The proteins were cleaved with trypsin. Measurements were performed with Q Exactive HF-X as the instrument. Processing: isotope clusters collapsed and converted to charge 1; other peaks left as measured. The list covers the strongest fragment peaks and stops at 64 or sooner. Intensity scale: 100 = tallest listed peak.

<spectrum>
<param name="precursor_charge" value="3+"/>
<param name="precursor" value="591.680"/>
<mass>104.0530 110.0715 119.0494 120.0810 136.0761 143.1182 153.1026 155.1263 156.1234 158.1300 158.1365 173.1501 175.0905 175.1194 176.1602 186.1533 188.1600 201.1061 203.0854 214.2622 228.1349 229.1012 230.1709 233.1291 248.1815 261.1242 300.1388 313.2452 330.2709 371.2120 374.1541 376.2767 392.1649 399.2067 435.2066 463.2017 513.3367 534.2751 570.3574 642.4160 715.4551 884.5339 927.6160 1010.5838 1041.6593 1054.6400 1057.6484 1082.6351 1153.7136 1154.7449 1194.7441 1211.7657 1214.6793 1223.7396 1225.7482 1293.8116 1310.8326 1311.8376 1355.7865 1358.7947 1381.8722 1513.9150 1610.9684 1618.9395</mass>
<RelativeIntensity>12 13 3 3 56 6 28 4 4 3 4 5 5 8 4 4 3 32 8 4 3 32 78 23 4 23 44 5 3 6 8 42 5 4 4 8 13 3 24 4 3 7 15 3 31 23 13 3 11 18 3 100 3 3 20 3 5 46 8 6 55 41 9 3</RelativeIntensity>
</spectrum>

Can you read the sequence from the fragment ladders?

The neutral mass of the precursor (m/z 591.680, 3+) is 1772.018 Da.

y ions read from the C-terminal end; the starting point is water plus a proton (19.018):
y1 376.2767: +357.2589 = K(+229.16)
y2 513.3367: +137.0600 = H
y3 570.3574: +57.0207 = G
y4 927.6160: +357.2586 = K(+229.16)
y5 1041.6593: +114.0433 = N
y6 1154.7449: +113.0856 = L/I
y7 1211.7657: +57.0208 = G
y8 1310.8326: +99.0669 = V
y9 1381.8722: +71.0396 = A
Final y -> MH+: 391.15 = an unresolved gap

Here is the b series, read from the N-terminus and starting from a proton (1.007):
b2 261.1242: +260.1169 = a gap consistent with L/I + M(+15.99), or P + Y
b3 392.1649: +131.0407 = M
b4 463.2017: +71.0368 = A

From these steps alone: (260.1169 Da)MAVGLNK(tmt)GHK(tmt). Each L may be isoleucine.

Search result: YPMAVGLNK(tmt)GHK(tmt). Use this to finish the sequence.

The gap of 260.1169 is YP, calculated 260.116.
The peptide's calculated mass is 1772.017 Da.

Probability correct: 0.99
Peak annotations:
104.0530	immonium M
110.0715	immonium H
136.0761	immonium Y
175.0905	internal MA-CO
201.1061	internal PM-CO
203.0854	internal MA
228.1349	internal LN
229.1012	internal PM
230.1709	tag ion
233.1291	a2
261.1242	b2
300.1388	internal PMA
374.1541	b3-H2O
376.2767	y1
392.1649	b3
399.2067	internal PMAV
435.2066	a4
463.2017	b4
513.3367	y2
570.3574	y3
642.4160	internal GLNK(tmt)
927.6160	y4
1041.6593	y5
1154.7449	y6
1194.7441	y7-NH3
1211.7657	y7
1293.8116	y8-NH3
1310.8326	y8
1381.8722	y9